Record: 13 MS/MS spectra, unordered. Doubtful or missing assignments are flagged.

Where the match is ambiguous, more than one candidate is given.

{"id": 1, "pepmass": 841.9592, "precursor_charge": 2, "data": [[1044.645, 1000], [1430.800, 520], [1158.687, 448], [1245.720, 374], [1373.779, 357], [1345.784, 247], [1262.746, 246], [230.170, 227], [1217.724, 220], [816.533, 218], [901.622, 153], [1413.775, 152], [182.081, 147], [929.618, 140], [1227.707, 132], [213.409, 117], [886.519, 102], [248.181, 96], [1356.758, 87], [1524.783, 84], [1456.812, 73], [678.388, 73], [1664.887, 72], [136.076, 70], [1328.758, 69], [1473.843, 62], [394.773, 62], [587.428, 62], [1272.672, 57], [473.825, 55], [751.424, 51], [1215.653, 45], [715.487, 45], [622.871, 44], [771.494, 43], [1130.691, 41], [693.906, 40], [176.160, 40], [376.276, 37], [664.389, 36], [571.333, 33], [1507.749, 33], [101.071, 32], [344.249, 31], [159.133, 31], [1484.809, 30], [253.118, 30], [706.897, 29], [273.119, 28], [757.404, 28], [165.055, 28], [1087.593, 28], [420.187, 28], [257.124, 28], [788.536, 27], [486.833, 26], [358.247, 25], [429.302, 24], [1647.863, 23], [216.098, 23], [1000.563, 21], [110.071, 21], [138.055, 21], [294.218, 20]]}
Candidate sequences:
1. (tmt)-K(tmt)QTIDNSQGAY	0.99
Peak identities: 1044.65 = b5 | 1430.80 = b9 | 1158.69 = b6 | 1245.72 = b7 | 1373.78 = b8 | 1345.78 = a8 | 230.17 = tag ion | 1217.72 = a7 | 816.53 = b3 | 901.62 = a4 | 1413.78 = b9-NH3 | 182.08 = y1 | 929.62 = b4 | 1227.71 = b7-H2O | 1356.76 = b8-NH3 | 678.39 = b8-H2O++ | 136.08 = imm. Y | 587.43 = b1 | 751.42 = b10++ | 715.49 = b2 | 1130.69 = a6 | 571.33 = b6-NH3++ | 101.07 = imm. Q | 1484.81 = b10-NH3 | 253.12 = y2 | 706.90 = b9-H2O++ | 273.12 = int. SQG | 420.19 = y4-H2O | 257.12 = int. QGA | 788.54 = a3 | 216.10 = int. SQ

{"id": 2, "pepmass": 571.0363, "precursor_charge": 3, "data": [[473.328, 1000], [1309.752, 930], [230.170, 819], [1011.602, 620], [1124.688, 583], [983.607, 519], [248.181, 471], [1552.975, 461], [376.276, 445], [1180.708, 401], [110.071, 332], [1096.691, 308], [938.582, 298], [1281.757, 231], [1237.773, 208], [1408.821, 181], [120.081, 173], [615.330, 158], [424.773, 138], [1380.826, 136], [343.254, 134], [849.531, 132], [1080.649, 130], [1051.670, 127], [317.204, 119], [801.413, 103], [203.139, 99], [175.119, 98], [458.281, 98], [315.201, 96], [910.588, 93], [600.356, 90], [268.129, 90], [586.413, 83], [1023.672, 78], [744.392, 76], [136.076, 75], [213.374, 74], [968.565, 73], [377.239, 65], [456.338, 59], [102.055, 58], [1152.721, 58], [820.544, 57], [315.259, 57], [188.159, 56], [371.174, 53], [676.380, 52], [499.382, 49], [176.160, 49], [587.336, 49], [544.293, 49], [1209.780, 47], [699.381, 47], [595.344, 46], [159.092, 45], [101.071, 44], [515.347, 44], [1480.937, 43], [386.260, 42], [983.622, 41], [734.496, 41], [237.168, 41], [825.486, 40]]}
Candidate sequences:
1. (tmt)-FK(tmt)NYLIPK(tmt) isolated at M+1	0.99
Peak identities: 473.33 = y2 | 230.17 = tag ion | 1011.60 = b4 | 1124.69 = b5 | 983.61 = a4 | 376.28 = y1 | 1096.69 = a5 | 1237.77 = b6 | 120.08 = imm. F | 424.77 = b3++ | 586.41 = y3 | 136.08 = imm. Y | 377.24 = b1 | 820.54 = a3 | 1209.78 = a6 | 734.50 = b2 | 237.17 = y2++

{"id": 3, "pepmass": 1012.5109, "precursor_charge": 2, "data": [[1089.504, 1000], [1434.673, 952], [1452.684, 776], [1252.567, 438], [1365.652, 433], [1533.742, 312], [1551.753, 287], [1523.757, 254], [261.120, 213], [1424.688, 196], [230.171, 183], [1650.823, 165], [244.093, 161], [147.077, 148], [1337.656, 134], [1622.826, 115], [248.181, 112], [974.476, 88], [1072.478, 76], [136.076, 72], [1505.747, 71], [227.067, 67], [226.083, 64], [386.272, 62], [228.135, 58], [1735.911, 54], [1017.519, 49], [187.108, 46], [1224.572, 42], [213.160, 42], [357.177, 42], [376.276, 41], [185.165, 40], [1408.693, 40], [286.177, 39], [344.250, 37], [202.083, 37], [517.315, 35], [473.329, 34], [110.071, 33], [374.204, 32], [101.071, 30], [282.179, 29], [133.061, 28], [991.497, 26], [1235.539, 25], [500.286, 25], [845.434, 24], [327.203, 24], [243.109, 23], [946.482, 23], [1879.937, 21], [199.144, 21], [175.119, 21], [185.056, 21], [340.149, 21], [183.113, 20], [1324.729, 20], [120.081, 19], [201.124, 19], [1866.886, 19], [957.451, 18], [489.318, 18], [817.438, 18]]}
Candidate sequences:
1. (tmt)-RMPC(cam)AEDYLSVVLNQ	0.99
Peak identities: 1089.50 = b7 | 1434.67 = b10-H2O | 1452.68 = b10 | 1252.57 = b8 | 1365.65 = b9 | 1533.74 = b11-H2O | 1551.75 = b11 | 1523.76 = a11 | 261.12 = y2 | 1424.69 = a10 | 230.17 = tag ion | 1650.82 = b12 | 244.09 = y2-NH3 | 147.08 = y1 | 1337.66 = a9 | 1622.83 = a12 | 974.48 = b6 | 1072.48 = b7-NH3 | 136.08 = imm. Y | 386.27 = b1 | 228.14 = int. LN | 187.11 = int. SV | 1224.57 = a8 | 213.16 = int. VL | 357.18 = y3-NH3 | 185.17 = int. VL-CO | 286.18 = int. SVV | 517.32 = b2 | 374.20 = y3 | 101.07 = imm. Q | 1235.54 = b8-NH3 | 500.29 = b2-NH3 | 845.43 = b5 | 327.20 = int. VLN | 243.11 = y2-H2O | 946.48 = a6 | 199.14 = int. VV | 183.11 = int. LS-H2O | 201.12 = int. LS | 957.45 = b6-NH3 | 489.32 = a2 | 817.44 = a5

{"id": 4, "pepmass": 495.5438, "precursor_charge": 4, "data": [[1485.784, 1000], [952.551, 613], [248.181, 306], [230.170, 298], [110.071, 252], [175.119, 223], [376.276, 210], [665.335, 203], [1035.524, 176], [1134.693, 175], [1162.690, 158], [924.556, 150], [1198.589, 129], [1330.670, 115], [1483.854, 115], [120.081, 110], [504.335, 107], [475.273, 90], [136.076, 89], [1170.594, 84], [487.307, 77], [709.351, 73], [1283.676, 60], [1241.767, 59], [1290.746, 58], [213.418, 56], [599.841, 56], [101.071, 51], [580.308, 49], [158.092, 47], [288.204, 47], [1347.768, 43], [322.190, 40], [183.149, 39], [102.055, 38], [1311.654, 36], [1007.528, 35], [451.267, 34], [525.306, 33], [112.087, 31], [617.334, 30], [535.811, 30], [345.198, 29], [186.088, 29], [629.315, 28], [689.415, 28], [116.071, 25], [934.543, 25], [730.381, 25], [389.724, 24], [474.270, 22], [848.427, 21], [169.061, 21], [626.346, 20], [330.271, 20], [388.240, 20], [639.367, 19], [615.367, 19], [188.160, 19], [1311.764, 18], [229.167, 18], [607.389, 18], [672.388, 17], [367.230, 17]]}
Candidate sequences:
1. (tmt)-DYSK(tmt)PIQGQQK(tmt)	0.99
Peak identities: 952.55 = b4 | 230.17 = tag ion | 376.28 = y1 | 1134.69 = a6 | 1162.69 = b6 | 924.56 = a4 | 504.34 = y2 | 136.08 = imm. Y | 487.31 = y2-NH3 | 1290.75 = b7 | 101.07 = imm. Q | 1347.77 = b8 | 525.31 = b5++ | 345.20 = b1 | 689.42 = y4 | 934.54 = b4-H2O | 615.37 = y3-NH3 | 672.39 = y4-NH3

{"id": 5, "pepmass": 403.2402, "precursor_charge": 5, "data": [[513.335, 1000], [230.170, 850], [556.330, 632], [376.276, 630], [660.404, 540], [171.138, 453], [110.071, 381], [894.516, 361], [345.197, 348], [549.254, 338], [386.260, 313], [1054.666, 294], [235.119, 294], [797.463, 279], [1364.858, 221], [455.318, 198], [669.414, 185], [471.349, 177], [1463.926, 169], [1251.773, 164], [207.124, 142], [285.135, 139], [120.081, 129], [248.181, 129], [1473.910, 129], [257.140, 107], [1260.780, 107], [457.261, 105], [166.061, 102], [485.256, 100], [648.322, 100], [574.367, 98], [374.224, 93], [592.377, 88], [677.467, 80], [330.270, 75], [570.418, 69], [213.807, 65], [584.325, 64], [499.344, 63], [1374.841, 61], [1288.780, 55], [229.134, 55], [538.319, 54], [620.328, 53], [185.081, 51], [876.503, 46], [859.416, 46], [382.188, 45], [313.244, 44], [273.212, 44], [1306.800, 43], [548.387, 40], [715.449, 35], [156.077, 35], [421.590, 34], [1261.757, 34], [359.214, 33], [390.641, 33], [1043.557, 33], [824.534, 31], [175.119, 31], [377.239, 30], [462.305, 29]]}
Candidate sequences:
1. (tmt)-N(deam)GM(ox)VLK(tmt)PHFHK(tmt)	0.99
Peak identities: 513.34 = y2 | 230.17 = tag ion | 376.28 = y1 | 660.40 = y3 | 110.07 = imm. H | 894.52 = y5 | 345.20 = b1 | 549.25 = b3 | 1054.67 = b6-CH4SO | 235.12 = int. PH | 797.46 = y4 | 1364.86 = y7 | 455.32 = int. K(tmt)P | 471.35 = int. LK(tmt) | 1463.93 = y8 | 1251.77 = y6 | 207.12 = int. PH-CO | 285.14 = int. HF | 120.08 = imm. F | 257.14 = int. HF-CO | 485.26 = b3-CH4SO | 648.32 = b4 | 374.22 = a2 | 592.38 = int. K(tmt)PH | 570.42 = int. VLK(tmt) | 584.33 = b4-CH4SO | 1288.78 = b8-CH4SO | 620.33 = a4 | 382.19 = int. PHF

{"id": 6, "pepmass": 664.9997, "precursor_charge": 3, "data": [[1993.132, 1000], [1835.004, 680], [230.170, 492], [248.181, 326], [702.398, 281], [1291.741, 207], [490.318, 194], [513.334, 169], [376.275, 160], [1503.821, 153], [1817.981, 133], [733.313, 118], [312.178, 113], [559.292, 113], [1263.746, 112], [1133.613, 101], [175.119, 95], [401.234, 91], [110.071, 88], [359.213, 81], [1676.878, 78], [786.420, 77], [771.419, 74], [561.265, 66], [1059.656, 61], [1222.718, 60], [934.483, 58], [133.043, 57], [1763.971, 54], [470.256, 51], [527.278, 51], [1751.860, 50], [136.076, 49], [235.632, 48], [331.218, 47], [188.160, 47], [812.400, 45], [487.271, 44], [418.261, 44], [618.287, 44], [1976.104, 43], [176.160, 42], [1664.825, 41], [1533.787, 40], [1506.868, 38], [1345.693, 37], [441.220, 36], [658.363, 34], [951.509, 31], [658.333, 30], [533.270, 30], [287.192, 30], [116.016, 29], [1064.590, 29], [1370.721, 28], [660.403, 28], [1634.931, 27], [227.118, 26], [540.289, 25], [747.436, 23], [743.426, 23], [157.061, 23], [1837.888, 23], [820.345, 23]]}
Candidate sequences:
1. (tmt)-AEEVQC(cam)EGNSFHK(tmt)	0.90
Peak identities: 230.17 = tag ion | 513.33 = y2 | 376.28 = y1 | 559.29 = b3 | 110.07 = imm. H | 786.42 = b5 | 133.04 = imm. C(cam) | 658.36 = b4 | 660.40 = y3 | 747.44 = y4

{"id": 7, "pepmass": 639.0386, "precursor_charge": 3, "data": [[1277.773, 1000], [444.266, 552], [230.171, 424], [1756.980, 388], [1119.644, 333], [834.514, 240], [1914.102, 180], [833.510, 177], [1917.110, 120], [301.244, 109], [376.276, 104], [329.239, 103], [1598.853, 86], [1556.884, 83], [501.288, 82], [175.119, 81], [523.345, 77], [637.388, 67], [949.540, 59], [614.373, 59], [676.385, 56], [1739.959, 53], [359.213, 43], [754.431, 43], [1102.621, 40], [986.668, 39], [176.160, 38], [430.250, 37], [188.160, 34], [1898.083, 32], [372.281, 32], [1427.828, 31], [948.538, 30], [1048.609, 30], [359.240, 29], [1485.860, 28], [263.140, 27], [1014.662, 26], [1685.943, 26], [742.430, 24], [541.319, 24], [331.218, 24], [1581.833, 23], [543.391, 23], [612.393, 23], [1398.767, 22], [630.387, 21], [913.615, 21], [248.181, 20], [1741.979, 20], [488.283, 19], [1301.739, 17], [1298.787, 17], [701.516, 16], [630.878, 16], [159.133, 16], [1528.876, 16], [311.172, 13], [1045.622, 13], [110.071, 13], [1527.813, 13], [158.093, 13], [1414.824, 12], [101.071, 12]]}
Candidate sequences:
1. (tmt)-EAALQQAK(tmt)EELAR	0.90
Peak identities: 230.17 = tag ion | 1556.88 = b10 | 501.29 = b3 | 175.12 = y1 | 614.37 = b4 | 359.21 = b1 | 430.25 = b2 | 1427.83 = b9 | 359.24 = y3 | 1485.86 = y11 | 742.43 = b5 | 331.22 = a1 | 488.28 = y4 | 1301.74 = y9 | 1298.79 = b8 | 1528.88 = a10 | 1045.62 = y7 | 158.09 = y1-NH3 | 1414.82 = y10 | 101.07 = imm. Q

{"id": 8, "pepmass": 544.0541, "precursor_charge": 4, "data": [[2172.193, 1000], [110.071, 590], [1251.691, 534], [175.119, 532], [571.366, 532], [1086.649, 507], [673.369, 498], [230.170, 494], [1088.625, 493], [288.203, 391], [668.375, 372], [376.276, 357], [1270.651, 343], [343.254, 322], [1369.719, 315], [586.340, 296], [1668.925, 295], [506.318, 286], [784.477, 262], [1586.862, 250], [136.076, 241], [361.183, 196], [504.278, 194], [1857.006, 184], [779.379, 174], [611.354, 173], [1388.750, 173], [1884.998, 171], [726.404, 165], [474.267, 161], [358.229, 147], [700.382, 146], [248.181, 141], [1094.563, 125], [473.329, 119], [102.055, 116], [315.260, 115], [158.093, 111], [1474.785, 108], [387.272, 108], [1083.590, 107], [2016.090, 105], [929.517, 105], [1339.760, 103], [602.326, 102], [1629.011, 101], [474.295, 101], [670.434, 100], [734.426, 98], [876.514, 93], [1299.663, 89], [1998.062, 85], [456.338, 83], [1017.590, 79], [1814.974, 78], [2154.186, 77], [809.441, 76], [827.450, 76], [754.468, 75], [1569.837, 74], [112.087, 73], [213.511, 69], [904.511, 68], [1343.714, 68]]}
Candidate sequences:
1. (tmt)-QLDSIVGERGRLDSELR isolated at M+1	0.85
Peak identities: 2172.19 = precursor | 175.12 = y1 | 673.37 = b4 | 230.17 = tag ion | 288.20 = y2 | 1270.65 = y11-NH3 | 1369.72 = y12-NH3 | 586.34 = b3 | 1668.93 = b13 | 1586.86 = y14 | 504.28 = y4 | 1857.01 = a15 | 1885.00 = b15 | 358.23 = b1 | 102.06 = imm. E | 158.09 = y1-NH3 | 1814.97 = y16 | 1569.84 = y14-NH3 | 112.09 = imm. R-NH3

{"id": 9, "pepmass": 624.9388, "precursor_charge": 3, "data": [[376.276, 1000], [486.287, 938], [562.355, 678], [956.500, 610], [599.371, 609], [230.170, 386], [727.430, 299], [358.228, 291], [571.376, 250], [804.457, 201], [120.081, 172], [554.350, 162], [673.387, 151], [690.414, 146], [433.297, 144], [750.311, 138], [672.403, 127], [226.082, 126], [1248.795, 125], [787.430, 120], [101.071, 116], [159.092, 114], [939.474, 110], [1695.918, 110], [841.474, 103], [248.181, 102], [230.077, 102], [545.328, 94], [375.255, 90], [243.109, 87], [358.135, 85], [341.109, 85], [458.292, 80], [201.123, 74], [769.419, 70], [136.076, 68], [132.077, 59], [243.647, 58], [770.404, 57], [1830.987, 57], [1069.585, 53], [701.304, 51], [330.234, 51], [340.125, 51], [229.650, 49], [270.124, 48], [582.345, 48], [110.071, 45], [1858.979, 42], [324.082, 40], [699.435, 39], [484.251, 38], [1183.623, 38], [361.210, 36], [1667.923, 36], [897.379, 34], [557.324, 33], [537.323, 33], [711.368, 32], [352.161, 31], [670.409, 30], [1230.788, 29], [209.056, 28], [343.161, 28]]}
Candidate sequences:
1. (tmt)-MC(cam)NDFFQGC(cam)PDRP	0.40
Peak identities: 230.17 = tag ion | 120.08 = imm. F | 750.31 = b4 | 101.07 = imm. Q | 701.30 = y6 | 484.25 = y4 | 361.21 = b1 | 897.38 = b5

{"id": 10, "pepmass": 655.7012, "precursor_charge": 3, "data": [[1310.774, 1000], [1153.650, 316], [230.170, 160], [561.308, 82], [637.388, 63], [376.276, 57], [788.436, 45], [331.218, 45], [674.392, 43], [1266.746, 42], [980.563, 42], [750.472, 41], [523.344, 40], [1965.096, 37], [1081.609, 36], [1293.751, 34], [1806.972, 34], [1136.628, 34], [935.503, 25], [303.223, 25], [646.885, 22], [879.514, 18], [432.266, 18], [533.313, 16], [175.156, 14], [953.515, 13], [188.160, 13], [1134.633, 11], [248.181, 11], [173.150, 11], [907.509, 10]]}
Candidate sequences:
1. (tmt)-TDLEDK(tmt)NEWK(tmt)	0.50
Peak identities: 230.17 = tag ion | 376.28 = y1 | 331.22 = b1 | 1965.10 = precursor | 303.22 = a1

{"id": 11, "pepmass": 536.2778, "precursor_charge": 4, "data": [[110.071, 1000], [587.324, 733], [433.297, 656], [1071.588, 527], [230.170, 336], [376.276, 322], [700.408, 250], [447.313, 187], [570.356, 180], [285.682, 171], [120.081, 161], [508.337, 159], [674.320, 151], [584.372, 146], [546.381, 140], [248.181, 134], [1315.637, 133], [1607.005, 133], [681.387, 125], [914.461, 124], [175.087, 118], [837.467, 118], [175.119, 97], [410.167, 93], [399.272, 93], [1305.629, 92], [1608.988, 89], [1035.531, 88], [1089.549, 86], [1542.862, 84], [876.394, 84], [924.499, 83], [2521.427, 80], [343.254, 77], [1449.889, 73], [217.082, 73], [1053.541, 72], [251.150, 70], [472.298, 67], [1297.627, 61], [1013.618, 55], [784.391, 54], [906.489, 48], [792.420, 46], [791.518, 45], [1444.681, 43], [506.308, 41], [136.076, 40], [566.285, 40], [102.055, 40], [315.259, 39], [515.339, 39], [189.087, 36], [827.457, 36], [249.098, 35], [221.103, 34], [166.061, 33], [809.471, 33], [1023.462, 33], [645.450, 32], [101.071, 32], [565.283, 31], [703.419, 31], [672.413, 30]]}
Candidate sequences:
1. (tmt)-LEDLHSEFDEQHGK(tmt)	0.99
Peak identities: 110.07 = imm. H | 587.32 = b3 | 433.30 = y2 | 230.17 = tag ion | 376.28 = y1 | 700.41 = b4 | 570.36 = y3 | 285.68 = y3++ | 120.08 = imm. F | 1315.64 = b9 | 681.39 = y4-NH3 | 837.47 = b5 | 1305.63 = y9 | 1035.53 = b7-H2O | 1089.55 = y7 | 924.50 = b6 | 343.25 = b1 | 217.08 = int. SE | 1053.54 = b7 | 251.15 = int. LH | 472.30 = b2 | 1297.63 = b9-H2O | 906.49 = b6-H2O | 1444.68 = b10 | 102.06 = imm. E | 315.26 = a1 | 189.09 = int. SE-CO | 827.46 = y5 | 809.47 = a5 | 101.07 = imm. Q | 672.41 = a4

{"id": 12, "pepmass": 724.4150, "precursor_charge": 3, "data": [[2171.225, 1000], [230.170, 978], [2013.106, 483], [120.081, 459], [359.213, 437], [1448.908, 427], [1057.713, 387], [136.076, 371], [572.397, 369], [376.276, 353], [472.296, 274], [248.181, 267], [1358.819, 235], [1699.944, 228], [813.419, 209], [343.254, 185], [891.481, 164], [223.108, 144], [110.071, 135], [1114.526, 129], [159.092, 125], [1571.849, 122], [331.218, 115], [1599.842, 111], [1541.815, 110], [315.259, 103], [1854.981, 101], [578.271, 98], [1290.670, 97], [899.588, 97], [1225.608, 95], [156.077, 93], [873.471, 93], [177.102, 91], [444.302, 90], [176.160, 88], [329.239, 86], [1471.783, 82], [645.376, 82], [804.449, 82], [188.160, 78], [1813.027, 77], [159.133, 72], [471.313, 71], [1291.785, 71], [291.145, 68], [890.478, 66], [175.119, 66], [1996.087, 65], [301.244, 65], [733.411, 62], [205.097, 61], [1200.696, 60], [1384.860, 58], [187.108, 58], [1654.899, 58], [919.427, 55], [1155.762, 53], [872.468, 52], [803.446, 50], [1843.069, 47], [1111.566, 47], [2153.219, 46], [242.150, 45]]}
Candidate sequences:
1. (tmt)-ELPEDWDK(tmt)QPVK(tmt)	0.99
Peak identities: 2171.23 = precursor | 230.17 = tag ion | 359.21 = b1 | 1057.71 = y5 | 572.40 = y3 | 376.28 = y1 | 472.30 = b2 | 1358.82 = y7 | 1699.94 = y10 | 813.42 = b5 | 1114.53 = b7 | 159.09 = imm. W | 1571.85 = a9 | 331.22 = a1 | 1599.84 = b9 | 444.30 = a2 | 1471.78 = b8 | 1813.03 = y11

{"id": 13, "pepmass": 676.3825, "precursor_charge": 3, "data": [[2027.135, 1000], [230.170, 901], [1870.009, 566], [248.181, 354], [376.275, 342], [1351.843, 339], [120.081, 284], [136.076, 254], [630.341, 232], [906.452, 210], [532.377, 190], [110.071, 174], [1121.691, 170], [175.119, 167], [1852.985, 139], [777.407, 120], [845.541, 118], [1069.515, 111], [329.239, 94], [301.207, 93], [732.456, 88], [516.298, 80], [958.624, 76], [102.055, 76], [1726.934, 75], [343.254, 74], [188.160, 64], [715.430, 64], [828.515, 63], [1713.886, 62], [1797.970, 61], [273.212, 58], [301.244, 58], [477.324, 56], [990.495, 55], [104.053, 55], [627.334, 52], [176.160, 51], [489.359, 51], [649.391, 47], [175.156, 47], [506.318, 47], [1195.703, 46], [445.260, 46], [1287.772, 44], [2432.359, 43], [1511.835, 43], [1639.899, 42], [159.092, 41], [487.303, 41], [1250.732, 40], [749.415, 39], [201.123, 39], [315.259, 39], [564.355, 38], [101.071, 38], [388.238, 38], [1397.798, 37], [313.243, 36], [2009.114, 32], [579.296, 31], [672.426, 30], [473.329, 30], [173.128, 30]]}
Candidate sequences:
1. (tmt)-ASGANFEYIIAEK(tmt)R	0.99
Peak identities: 2027.14 = precursor | 230.17 = tag ion | 120.08 = imm. F | 136.08 = imm. Y | 630.34 = b5 | 906.45 = b7 | 532.38 = y2 | 1121.69 = y7 | 175.12 = y1 | 777.41 = b6 | 845.54 = y5 | 1069.52 = b8 | 301.21 = b1 | 732.46 = y4 | 516.30 = b4 | 958.62 = y6 | 102.06 = imm. E | 1726.93 = y13 | 715.43 = y4-NH3 | 828.52 = y5-NH3 | 273.21 = a1 | 445.26 = b3 | 1511.84 = y10 | 1639.90 = y12 | 1250.73 = y8 | 749.42 = a6 | 388.24 = b2 | 1397.80 = y9

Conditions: The sample was sourced from Homo sapiens. The enzyme used for digestion was trypsin. The peptides were measured on Q Exactive HF-X. Processing: isotope clusters collapsed and converted to charge 1; other peaks left as measured.